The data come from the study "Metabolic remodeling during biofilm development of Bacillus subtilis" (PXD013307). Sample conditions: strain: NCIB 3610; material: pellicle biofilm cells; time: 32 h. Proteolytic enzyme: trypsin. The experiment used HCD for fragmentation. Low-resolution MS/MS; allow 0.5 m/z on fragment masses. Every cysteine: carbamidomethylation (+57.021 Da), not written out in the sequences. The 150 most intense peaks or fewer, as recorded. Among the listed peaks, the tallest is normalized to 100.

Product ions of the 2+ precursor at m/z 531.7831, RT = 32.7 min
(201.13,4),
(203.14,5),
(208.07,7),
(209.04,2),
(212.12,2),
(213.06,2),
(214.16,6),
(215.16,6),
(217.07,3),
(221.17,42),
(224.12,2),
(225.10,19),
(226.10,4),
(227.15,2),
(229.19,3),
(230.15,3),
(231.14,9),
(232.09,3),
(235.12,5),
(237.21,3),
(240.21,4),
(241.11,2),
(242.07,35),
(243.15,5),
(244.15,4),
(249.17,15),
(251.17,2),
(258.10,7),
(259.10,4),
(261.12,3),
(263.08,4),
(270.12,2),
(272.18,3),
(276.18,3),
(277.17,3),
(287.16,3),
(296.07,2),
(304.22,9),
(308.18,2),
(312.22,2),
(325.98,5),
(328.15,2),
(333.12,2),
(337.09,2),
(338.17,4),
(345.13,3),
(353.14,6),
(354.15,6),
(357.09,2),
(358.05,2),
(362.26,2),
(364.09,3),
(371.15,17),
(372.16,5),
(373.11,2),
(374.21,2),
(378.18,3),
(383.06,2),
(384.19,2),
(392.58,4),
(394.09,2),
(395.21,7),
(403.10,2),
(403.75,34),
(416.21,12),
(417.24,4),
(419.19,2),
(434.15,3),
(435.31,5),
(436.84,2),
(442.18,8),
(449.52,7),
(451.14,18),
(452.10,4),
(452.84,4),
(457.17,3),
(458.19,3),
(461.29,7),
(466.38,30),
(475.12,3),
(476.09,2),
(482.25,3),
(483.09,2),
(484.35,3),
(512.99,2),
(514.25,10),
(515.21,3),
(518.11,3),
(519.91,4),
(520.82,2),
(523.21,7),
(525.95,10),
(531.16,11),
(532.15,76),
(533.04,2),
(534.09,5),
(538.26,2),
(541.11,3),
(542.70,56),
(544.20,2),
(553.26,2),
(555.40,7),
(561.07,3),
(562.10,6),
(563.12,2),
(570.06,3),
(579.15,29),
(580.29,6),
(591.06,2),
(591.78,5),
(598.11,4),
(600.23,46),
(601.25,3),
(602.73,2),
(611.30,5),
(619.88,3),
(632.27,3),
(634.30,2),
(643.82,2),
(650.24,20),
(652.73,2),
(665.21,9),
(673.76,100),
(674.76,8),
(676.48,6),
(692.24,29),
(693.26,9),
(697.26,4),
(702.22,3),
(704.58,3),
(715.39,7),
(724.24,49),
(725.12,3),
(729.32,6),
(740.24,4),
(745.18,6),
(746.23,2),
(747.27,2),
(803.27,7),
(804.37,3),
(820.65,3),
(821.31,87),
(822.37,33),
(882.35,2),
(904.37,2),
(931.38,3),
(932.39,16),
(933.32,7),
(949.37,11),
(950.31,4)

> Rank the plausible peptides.
#1 LQEIQFER: confident, 99%

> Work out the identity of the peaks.
225.10 b2-NH3+
242.07 b2+
304.22 y2+
353.14 b3-H2O+
371.15 b3+
372.16 b3+ isotope
451.14 y3+
452.10 y3+ isotope
579.15 y4+
580.29 y4+ isotope
692.24 y5+
693.26 y5+ isotope
821.31 y6+
822.37 y6+ isotope
931.38 y7-H2O+
932.39 y7-NH3+
933.32 y7-NH3+ isotope
949.37 y7+
950.31 y7+ isotope

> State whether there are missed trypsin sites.
The peptide contains none.